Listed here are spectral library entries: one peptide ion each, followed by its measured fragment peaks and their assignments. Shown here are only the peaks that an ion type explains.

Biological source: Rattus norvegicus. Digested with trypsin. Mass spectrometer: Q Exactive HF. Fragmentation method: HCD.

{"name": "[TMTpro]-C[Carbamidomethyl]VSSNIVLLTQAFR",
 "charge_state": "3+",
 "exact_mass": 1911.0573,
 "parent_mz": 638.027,
 "mz": [120.081, 158.093, 175.119, 185.165, 202.082, 213.160, 227.175, 230.114, 301.151, 305.161, 305.214, 322.187, 393.224, 465.245, 521.284, 536.319, 564.314, 622.331, 633.335, 651.346, 720.367, 735.415, 738.378, 824.427, 834.410, 848.499, 852.421, 947.568, 965.505],
 "ab": [59, 12, 45, 10, 10, 9, 8, 13, 11, 15, 21, 12, 10, 66, 14, 9, 56, 44, 9, 32, 19, 45, 20, 11, 12, 60, 100, 37, 18],
 "ion": ["Imm-F", "y1-NH3", "y1", "int(IV-CO)", "int(SN)", "int(IV)", "int(LL)", "int(TQ)", "int(TQA)", "y2-NH3", "intact tag", "y2", "y3", "b1", "y4", "a2", "b2", "y5", "b3-H2O", "b3", "b4-H2O", "y6", "b4", "a5", "b5-H2O", "y7", "b5", "y8", "b6"]}
P(correct): 0.99